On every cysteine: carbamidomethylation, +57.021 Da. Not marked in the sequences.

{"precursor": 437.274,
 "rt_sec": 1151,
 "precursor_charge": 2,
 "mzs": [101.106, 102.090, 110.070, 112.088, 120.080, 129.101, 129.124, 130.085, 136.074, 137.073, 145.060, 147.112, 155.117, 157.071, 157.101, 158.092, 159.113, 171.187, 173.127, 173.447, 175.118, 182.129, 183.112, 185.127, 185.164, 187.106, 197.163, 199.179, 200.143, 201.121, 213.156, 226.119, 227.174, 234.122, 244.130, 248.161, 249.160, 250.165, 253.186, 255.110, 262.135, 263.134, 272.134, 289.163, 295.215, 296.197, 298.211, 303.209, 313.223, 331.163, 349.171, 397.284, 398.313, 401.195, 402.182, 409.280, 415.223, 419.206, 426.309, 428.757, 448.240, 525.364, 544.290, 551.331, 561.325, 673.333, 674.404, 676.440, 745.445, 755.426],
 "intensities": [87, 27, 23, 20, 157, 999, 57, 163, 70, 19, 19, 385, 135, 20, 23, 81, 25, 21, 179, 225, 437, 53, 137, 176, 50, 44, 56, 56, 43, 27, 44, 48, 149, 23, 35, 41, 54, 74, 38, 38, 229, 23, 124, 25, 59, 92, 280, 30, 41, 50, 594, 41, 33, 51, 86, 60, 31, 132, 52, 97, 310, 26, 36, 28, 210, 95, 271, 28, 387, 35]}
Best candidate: KALLVSDK (99%)
Mods: none
Elemental formula: C39H72N10O12
Calculated monoisotopic mass: 872.5331 Da
Cleavages seen: 7 of 7
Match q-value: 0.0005
Taxon: Fusobacterium nucleatum
Measured neutral mass: 872.533 Da
Order not shown by the fragments: none
Identified fragments: 147.112 [y1], 262.135 [y2], 349.171 [y3], 448.240 [y4], 561.325 [y5], 674.404 [y6], 745.445 [y7], 200.143 [b2], 313.223 [b3], 426.309 [b4], 129.101 [y1-H2O], 130.085 [y1-NH3], 244.130 [y2-H2O], 331.163 [y3-H2O], 544.290 [y5-NH3], 182.129 [b2-H2O], 183.112 [b2-NH3], 295.215 [b3-H2O], 296.197 [b3-NH3], 409.280 [b4-NH3], 101.106 [a1], 398.313 [a4], 428.757 [precursor-NH3^2+], 159.113 [internal-VS-CO], 185.127 [internal-AL], 187.106 [internal-VS], 199.179 [internal-LL-CO], 227.174 [internal-LL], 298.211 [internal-ALL]

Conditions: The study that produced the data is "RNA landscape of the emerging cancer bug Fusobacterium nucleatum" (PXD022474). Organism: Fusobacterium nucleatum subsp. nucleatum ATCC 23726. The study maps the RNA landscape of Fusobacterium nucleatum and tests the regulatory sRNA FoxI by proteomics. Total protein or outer membrane fractions were analysed from bacteria carrying an empty vector, a FoxI overexpression plasmid, or a plasmid expressing the mutant FoxI-3C, with a gel region of interest analysed. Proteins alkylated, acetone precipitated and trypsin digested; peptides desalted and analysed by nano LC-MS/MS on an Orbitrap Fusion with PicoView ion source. Sample conditions: strain: ATCC 23726. Enzymatic digestion was performed using trypsin. Instrument: Orbitrap Fusion (fragmentation by HCD).